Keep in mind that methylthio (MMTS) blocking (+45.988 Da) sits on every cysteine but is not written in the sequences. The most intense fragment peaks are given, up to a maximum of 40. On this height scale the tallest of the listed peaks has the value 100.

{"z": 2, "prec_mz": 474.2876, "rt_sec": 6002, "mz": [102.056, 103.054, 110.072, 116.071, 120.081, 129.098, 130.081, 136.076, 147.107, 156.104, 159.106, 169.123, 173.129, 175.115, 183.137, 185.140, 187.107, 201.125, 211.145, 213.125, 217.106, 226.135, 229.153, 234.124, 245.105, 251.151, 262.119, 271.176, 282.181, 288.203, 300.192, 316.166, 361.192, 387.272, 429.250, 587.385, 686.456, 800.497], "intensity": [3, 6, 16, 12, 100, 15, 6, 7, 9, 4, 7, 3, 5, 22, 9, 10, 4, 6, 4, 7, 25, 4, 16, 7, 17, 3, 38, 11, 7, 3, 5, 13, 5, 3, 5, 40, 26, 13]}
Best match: FNVISVIR
Chance of being right: 0.50
Lower-ranked matches: FNVISVLR, probability 0.50
The I/L forms fit the peaks equally well.
What each peak is for the leading candidate:
y2: 288.20
y3: 387.27
y5: 587.39
y6: 686.46
y7: 800.50
b2: 262.12
b3: 361.19
y2-NH3: 271.18
a2: 234.12
internal IS-CO: 173.13
internal SV: 187.11
internal IS: 201.13
internal VIS-H2O: 282.18
internal VIS: 300.19
imm F: 120.08

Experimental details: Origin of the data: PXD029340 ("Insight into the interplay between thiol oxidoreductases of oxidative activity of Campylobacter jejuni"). Sample origin: Campylobacter jejuni subsp. jejuni 81116. Sample details: strain: 81116; genome: CP000814; material: cells; extract: periplasmic proteins (osmotic shock, TCA precipitation); medium: BHI with 5% fetal bovine serum; time: 16-18 h; setting: microaerobic, 37 °C. Digest: trypsin. Analysis was carried out on Q Exactive.